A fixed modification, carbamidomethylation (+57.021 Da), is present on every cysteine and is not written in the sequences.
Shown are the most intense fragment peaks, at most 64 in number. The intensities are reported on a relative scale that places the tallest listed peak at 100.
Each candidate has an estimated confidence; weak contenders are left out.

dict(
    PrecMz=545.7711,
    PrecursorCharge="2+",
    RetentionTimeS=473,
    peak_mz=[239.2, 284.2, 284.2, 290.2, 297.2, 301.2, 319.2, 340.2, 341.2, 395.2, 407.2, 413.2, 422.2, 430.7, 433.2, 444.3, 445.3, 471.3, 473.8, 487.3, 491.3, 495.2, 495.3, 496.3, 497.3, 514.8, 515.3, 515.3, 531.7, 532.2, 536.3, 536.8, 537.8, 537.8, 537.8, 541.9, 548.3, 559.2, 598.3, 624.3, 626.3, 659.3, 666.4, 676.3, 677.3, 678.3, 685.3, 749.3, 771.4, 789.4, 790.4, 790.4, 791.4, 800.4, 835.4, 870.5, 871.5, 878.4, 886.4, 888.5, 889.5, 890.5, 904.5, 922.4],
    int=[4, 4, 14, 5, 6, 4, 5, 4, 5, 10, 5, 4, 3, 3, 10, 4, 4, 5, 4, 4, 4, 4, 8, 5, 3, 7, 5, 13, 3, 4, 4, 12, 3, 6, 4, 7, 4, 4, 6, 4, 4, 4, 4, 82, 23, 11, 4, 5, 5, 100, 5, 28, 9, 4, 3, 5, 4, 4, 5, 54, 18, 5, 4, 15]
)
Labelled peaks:
319.2,y3+ +DGK
433.2,y4+ +N
676.3,y6+ +EN
789.4,y7+ +L
395.2,y7++
888.5,y8+ +V
301.2,y3-H2O+
659.3,y6-NH3+
771.4,y7-H2O+
284.2,b3-H2O+
536.8,parent-H2O++
677.3,y6+ isotope
790.4,y7+ isotope
889.5,y8+ isotope
Sequence: TTVLENNDGK, very high, 99%
PTMs: none
Calculated monoisotopic mass: 1089.5302 Da
Mass error: -2.4 ppm
Share of listed intensity explained: 56%
Cleavages seen: 5 of 9
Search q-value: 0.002
Source protein: Nuclear protein STH1/NPS1 (STH1, P32597)
Observed mass: 1089.528 Da

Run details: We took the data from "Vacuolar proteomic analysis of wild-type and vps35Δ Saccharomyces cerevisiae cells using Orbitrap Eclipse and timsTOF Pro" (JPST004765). The sample was obtained from Saccharomyces cerevisiae. Experimental condition: strain: BY4741; material: isolated vacuoles; genotype: vps35 deletion; time: stationary phase. Proteolysis: trypsin. Fragment tolerance: 0.5 m/z.